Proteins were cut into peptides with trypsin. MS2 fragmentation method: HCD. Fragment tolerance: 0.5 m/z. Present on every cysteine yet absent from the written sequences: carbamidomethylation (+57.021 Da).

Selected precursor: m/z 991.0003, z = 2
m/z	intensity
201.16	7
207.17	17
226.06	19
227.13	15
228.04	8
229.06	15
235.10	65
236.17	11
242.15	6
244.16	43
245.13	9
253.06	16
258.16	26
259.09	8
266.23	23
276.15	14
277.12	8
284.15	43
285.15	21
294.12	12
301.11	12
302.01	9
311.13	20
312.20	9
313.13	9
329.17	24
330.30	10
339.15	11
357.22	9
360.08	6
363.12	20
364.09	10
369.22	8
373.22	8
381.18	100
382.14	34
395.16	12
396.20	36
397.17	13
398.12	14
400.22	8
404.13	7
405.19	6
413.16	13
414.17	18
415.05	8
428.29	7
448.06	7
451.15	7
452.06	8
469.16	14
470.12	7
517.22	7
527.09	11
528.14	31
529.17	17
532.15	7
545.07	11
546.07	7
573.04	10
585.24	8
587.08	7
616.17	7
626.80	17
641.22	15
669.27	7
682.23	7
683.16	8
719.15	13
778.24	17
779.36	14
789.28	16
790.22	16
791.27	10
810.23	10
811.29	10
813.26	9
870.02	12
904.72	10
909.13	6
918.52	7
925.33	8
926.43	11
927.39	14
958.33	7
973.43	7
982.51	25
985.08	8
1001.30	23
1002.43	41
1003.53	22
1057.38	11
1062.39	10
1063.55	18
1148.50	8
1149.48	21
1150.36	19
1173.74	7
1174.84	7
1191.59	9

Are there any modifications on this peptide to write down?
No modifications to list.

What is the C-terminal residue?
Lysine, K.

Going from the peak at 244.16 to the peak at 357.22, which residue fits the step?
A residue mass of 113.08, that of leucine or isoleucine (L/I), matches the observed gap of 113.06.

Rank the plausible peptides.
ENIGMVFQHFHLFPHK
Match probability: 99%

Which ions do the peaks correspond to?
284.15	y2
381.18	y3
528.14	y4
641.22	y5
778.24	y6
925.33	y7
1062.39	y8
669.27	y10²⁺
926.43	y15²⁺
244.16	b2
357.22	b3
414.17	b4
545.07	b5
266.23	y2-H2O
363.12	y3-H2O
226.06	b2-H2O
339.15	b3-H2O
396.20	b4-H2O
527.09	b5-H2O
329.17	a3
517.22	a5
616.17	a6
382.14	y3 13C

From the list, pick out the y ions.
y2, y3, y4, y5, y6, y7, y8, y10 and y15.

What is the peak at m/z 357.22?
The m/z 357.22 peak is b3, meaning the first 3 residues (ENI), charge 1+.

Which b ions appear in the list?
b2, b3, b4 and b5.